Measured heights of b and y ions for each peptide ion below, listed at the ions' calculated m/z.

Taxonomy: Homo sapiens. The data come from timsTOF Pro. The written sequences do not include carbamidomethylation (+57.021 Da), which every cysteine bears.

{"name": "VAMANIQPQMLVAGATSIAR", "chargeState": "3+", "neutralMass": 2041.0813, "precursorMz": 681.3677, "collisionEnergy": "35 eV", "ms2": [[359.240,35,"y3"],[423.246,52,"y9++"],[446.272,42,"y4"],[487.233,48,"b5"],[547.320,36,"y5"],[600.317,21,"b6"],[618.357,46,"y6"],[657.864,38,"y13++"],[675.378,94,"y7"],[728.376,85,"b7"],[746.416,100,"y8"],[845.484,37,"y9"],[953.487,42,"b9"],[958.568,65,"y10"],[1084.528,49,"b10"],[1089.609,11,"y11"],[1197.612,24,"b11"],[1217.667,24,"y12"],[1314.720,25,"y13"],[1442.778,5,"y14"]]}

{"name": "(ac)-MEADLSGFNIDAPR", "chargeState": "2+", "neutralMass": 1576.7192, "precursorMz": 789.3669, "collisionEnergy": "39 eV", "ms2": [[303.101,100,"b2"],[343.209,61,"y3"],[458.236,73,"y4"],[489.165,46,"b4"],[571.320,35,"y5"],[685.363,45,"y6"],[832.431,34,"y7"],[889.453,32,"y8"],[893.371,69,"b8"],[976.485,71,"y9"],[1089.569,21,"y10"],[1204.596,48,"y11"]]}

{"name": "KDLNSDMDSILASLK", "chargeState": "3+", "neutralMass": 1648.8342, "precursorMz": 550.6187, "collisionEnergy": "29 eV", "ms2": [[260.197,36,"y2"],[347.229,44,"y3"],[357.213,22,"b3"],[418.266,34,"y4"],[471.256,25,"b4"],[531.350,89,"y5"],[558.288,24,"b5"],[644.434,61,"y6"],[673.315,100,"b6"],[731.466,19,"y7"],[804.356,17,"b7"],[846.493,31,"y8"],[919.383,26,"b8"],[1006.415,18,"b9"]]}

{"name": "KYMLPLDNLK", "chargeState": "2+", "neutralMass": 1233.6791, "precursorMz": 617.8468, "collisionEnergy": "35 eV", "ms2": [[260.197,25,"y2"],[292.166,17,"b2"],[374.240,29,"y3"],[423.206,43,"b3"],[489.267,19,"y4"],[536.290,19,"b4"],[602.351,20,"y5"],[633.343,15,"b5"],[699.404,100,"y6"],[746.427,17,"b6"],[812.488,24,"y7"],[861.454,17,"b7"],[943.528,25,"y8"],[975.497,10,"b8"],[1088.581,10,"b9"],[1106.591,7,"y9"]]}